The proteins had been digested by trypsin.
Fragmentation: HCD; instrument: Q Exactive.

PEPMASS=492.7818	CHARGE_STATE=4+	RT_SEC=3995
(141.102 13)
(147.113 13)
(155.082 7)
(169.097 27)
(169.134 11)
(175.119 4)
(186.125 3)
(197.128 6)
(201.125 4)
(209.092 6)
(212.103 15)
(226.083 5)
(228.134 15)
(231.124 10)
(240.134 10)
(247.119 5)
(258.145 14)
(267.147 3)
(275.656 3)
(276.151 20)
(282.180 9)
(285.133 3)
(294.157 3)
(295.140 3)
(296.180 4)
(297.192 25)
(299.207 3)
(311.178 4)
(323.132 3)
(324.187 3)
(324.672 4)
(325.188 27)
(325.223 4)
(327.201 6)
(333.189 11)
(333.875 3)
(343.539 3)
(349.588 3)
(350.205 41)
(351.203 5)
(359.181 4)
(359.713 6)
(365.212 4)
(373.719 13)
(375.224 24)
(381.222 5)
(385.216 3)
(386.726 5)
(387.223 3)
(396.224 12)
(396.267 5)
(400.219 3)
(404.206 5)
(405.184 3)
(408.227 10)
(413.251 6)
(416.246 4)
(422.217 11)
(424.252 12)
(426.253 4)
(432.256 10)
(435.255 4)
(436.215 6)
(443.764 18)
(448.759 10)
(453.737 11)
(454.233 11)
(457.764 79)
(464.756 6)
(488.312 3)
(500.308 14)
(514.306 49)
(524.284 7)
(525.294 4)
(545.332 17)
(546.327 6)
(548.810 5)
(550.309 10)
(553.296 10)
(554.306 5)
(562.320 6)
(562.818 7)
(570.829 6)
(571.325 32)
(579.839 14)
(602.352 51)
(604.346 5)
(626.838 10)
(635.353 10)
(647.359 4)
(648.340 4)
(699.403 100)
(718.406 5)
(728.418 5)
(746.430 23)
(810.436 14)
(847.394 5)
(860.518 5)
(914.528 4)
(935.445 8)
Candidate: (fo)-KHQKPVPALNQPGGIVEK [more likely than not]; K(fo)HQKPVPALNQPGGIVEK [less likely]
Positional isomers that this scan does not fully resolve.
Observed mass: 1967.098 Da
Identified fragments under the best match: 141.102: internal-PA-CO; 147.113: y1; 155.082: internal-PG; 169.097: internal-PA; 169.134: internal-PV-CO; 197.128: internal-PV; 212.103: internal-PGG; 228.134: internal-LN; 258.145: y2-H2O; 267.147: b4-NH3^2; 275.656: b4^2; 276.151: y2; 282.180: internal-PAL; 294.157: b2; 324.187: b5^2; 325.188: internal-PGGI; 325.223: internal-KPV; 327.201: internal-GGIV; 350.205: y7^2; 365.212: b6-NH3^2; 373.719: b6^2; 375.224: y3; 381.222: b10^3; 396.224: internal-PALN; 404.206: b3-H2O; 405.184: b3-NH3; 422.217: b3; 424.252: internal-PGGIV; 448.759: b8-H2O^2; 457.764: b8^2; 488.312: y4; 514.306: b9^2; 524.284: internal-PALNQ; 545.332: y5; 550.309: b4; 553.296: internal-PGGIVE; 554.306: y11-H2O^2; 562.320: b10-H2O^2; 562.818: b10-NH3^2; 571.325: b10^2; 602.352: y6; 626.838: b11-NH3^2; 635.353: b11^2; 647.359: b5; 699.403: y7; 728.418: b6-H2O; 746.430: b6; 810.436: y8-NH3; 914.528: b8